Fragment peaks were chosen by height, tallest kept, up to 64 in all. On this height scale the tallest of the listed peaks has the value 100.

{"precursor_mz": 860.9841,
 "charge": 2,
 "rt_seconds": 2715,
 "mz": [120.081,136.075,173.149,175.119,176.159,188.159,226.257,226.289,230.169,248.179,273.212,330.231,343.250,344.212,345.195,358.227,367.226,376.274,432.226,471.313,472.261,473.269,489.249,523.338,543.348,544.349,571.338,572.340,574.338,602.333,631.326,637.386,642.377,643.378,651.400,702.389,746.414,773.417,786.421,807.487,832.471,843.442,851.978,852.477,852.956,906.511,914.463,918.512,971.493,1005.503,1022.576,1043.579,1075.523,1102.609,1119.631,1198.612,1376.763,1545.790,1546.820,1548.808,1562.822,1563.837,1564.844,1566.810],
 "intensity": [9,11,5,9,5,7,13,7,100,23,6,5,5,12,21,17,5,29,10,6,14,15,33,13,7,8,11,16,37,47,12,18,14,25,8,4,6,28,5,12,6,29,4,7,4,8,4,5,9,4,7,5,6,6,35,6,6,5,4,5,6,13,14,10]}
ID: [TMT6plex]-DSGLPSQGLNFK[TMT6plex] (confidence 0.99)
Chemical formula: C71[13C]8H127N17[15N]2O23
Explained intensity: 50%
Backbone bonds with an ion: 11 of 11
Measured neutral mass: 1719.954 Da
Annotated peaks:
m/z 120.081: F immonium
m/z 230.169: whole tag
m/z 345.195: b1
m/z 376.274: y1
m/z 432.226: b2
m/z 489.249: b3
m/z 523.338: y2
m/z 574.338: a4
m/z 602.333: b4
m/z 637.386: y3
m/z 786.421: b6
m/z 807.487: y5
m/z 851.978: parent-H2O++
m/z 852.477: parent-NH3++
m/z 914.463: b7
m/z 918.512: y6-NH3
m/z 971.493: b8
m/z 1022.576: y7
m/z 1102.609: y8-NH3
m/z 1119.631: y8
m/z 1198.612: b10
m/z 1376.763: y11

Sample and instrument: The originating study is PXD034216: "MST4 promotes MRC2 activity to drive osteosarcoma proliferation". Species of origin: Homo sapiens. The sample: strain: SaOS-2; material: osteosarcoma cells; tmt mix: MST4 overexpression and empty vector control, three replicates each. Proteolysis: trypsin. Instrument: Orbitrap Fusion, HCD.